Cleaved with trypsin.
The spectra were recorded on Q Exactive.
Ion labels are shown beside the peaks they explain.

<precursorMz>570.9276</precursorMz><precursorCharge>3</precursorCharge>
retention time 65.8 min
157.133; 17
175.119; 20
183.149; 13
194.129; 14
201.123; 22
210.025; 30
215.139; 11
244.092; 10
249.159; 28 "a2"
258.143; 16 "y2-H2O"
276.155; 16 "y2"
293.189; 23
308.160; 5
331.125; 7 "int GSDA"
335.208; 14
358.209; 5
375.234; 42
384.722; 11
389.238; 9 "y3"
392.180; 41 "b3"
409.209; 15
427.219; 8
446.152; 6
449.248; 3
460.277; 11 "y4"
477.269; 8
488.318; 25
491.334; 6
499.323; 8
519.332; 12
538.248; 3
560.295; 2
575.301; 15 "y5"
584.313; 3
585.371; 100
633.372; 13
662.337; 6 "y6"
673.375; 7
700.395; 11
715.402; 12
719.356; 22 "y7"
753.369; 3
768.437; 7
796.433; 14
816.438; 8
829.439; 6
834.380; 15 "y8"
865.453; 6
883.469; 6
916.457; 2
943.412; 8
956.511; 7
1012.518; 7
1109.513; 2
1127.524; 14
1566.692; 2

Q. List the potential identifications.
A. LYDIENEDGSDAIEK
Reliability: 0.99
Close rivals: nothing close

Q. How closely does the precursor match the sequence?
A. The calculated m/z equals 570.9283; accordingly, the error equals -1.3 ppm.